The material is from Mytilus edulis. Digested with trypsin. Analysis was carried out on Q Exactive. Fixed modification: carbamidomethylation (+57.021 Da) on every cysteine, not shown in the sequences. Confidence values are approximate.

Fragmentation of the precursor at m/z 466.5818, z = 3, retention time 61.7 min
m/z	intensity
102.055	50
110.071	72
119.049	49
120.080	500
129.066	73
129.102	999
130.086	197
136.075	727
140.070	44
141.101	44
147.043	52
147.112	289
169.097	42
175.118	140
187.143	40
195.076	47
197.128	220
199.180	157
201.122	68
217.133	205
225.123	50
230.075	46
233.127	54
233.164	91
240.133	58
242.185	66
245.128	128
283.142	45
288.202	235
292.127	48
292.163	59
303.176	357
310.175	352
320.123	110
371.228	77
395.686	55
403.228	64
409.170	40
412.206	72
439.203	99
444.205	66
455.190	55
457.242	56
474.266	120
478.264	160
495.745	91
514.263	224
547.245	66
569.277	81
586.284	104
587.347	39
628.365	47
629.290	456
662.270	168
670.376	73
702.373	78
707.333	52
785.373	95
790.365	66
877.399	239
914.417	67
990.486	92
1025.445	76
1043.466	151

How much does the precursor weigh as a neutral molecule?
The calculation (m/z − 1.00728) × 3 returns 1396.724 Da.

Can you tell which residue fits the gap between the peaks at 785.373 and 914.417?
Gap 129.044: glutamate (E), residue mass 129.043.

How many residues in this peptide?
The peptide is 12 residues long.

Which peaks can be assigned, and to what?
102.055 imm(E) | 120.080 imm(F) | 129.102 y1-H2O | 130.086 y1-NH3 | 136.075 imm(Y) | 147.112 y1 | 199.180 a2 | 292.163 y2-H2O | 310.175 y2 | 320.123 internal N[Deamidated]GF | 371.228 internal LKE | 444.205 internal KEEG | 457.242 y3 | 514.263 y4 | 586.284 y10 2+ | 629.290 y5 | 670.376 b6 | 785.373 y7 | 914.417 y8 | 1025.445 y9-H2O | 1043.466 y9

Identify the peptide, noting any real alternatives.
ILKEEGVN[Deamidated]GFYK - 0.99

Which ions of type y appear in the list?
y1, y2, y3, y4, y5, y7, y8, y9 and y10.